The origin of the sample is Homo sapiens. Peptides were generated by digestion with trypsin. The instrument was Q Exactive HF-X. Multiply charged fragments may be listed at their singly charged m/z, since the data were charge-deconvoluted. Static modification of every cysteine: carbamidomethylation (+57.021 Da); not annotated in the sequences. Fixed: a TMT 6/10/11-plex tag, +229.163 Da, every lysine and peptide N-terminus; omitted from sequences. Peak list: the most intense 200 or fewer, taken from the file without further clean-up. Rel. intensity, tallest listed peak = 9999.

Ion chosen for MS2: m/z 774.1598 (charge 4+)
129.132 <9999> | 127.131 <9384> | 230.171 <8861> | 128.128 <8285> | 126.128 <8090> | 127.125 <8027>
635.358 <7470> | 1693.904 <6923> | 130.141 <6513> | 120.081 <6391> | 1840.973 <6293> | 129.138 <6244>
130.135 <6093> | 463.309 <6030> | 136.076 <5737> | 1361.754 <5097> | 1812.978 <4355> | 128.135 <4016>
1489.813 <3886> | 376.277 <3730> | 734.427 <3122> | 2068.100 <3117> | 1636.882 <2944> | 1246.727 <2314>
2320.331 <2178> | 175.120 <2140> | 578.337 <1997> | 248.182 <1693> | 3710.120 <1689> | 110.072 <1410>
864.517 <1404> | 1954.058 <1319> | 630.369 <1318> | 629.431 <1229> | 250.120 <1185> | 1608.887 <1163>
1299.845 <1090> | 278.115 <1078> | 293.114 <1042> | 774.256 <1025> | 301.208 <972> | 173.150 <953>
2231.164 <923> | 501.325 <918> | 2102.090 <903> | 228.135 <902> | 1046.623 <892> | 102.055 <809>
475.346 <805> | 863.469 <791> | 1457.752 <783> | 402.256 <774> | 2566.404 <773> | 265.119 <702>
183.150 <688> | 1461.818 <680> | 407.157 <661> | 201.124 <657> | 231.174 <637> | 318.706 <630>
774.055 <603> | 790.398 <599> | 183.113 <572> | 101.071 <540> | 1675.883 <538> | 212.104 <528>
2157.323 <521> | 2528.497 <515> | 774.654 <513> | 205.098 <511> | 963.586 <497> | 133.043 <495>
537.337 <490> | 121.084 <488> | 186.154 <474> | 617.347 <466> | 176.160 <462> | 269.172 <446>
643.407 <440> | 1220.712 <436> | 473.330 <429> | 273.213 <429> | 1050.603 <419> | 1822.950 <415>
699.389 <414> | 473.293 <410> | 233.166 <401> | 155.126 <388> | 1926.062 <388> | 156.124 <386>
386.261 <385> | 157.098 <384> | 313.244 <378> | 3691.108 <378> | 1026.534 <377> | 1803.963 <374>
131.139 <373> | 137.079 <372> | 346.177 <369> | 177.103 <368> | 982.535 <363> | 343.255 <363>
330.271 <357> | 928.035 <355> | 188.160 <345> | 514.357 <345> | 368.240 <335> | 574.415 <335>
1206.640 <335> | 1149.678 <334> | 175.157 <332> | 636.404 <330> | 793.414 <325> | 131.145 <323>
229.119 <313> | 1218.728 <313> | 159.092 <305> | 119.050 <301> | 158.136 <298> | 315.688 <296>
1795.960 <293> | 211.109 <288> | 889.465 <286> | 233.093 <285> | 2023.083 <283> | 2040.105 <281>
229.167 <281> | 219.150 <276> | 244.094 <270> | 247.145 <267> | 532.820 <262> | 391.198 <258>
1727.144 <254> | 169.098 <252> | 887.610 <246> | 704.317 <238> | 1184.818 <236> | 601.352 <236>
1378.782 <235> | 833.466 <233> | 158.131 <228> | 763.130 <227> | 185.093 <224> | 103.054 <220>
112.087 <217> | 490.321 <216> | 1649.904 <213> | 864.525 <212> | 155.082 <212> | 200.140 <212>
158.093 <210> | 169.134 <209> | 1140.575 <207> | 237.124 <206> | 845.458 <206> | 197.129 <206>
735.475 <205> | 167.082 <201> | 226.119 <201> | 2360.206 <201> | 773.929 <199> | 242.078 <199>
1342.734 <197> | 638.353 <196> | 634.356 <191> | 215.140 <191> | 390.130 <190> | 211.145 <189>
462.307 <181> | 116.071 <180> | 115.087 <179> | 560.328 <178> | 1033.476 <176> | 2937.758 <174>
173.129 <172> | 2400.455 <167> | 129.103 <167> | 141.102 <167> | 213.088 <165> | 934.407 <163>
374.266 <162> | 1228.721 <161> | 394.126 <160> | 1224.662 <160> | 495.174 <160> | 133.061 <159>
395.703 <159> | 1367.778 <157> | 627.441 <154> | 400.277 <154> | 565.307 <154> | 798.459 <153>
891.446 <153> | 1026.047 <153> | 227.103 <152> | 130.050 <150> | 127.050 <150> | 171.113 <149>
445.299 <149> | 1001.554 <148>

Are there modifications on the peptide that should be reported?
No modifications to list.

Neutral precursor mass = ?
M = (m/z − 1.00728) × 4 = 3092.610 Da.

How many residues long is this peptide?
Residues: 21.

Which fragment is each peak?
376.277 y1 | 463.309 y2 | 578.337 y3 | 635.358 y4 | 734.427 y5 | 863.469 y6 | 1026.534 y7 | 1140.575 y8 | 1457.752 y11 | 301.208 b1 | 402.256 b2 | 501.325 b3 | 630.369 b4 | 790.398 b5 | 889.465 b6 | 1246.727 b7 | 1361.754 b8 | 1489.813 b9 | 1636.882 b10 | 1693.904 b11 | 1840.973 b12 | 1954.058 b13 | 2068.100 b14 | 2231.164 b15 | 2360.206 b16 | 445.299 y2-H2O | 560.328 y3-H2O | 617.347 y4-H2O | 845.458 y6-H2O | 1228.721 b7-H2O | 1675.883 b11-H2O | 1822.950 b12-H2O | 1026.047 b14-NH3++ | 273.213 a1 | 473.330 a3 | 1218.728 a7 | 1461.818 a9 | 1608.887 a10 | 1812.978 a12 | 1926.062 a13 | 2040.105 a14 | 129.103 internal-VG-CO | 157.098 internal-VG | 173.129 internal-TV-CO | 177.103 internal-FG-CO | 183.113 internal-TV-H2O | 200.140 internal-IN-CO | 201.124 internal-TV | 205.098 internal-FG | 211.109 internal-VE-H2O | 228.135 internal-IN | 229.119 internal-VE | 244.094 internal-DQ | 250.120 internal-NY-CO | 265.119 internal-YE-CO | 278.115 internal-NY | 293.114 internal-YE | 391.198 internal-INY | 407.157 internal-NYE | 473.293 internal-KD | 601.352 internal-KDQ | 101.071 imm. Q | 102.055 imm. E | 120.081 imm. F | 133.043 imm. C(cam) | 136.076 imm. Y | 230.171 cleaved tag | 126.128 reporter ion | 127.125 reporter ion | 127.131 reporter ion | 128.128 reporter ion | 128.135 reporter ion | 129.132 reporter ion | 129.138 reporter ion | 130.135 reporter ion | 130.141 reporter ion | 131.139 reporter ion | 131.145 reporter ion | 121.084 imm. F iso1 | 137.079 imm. Y iso1 | 231.174 cleaved tag iso1

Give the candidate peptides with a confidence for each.
ATVECVKDQFGFINYEVGDSK
Certainty: almost certain, 99%

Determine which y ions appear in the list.
y1, y2, y3, y4, y5, y6, y7, y8 and y11.

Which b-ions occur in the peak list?
b1, b2, b3, b4, b5, b6, b7, b8, b9, b10, b11, b12, b13, b14, b15 and b16.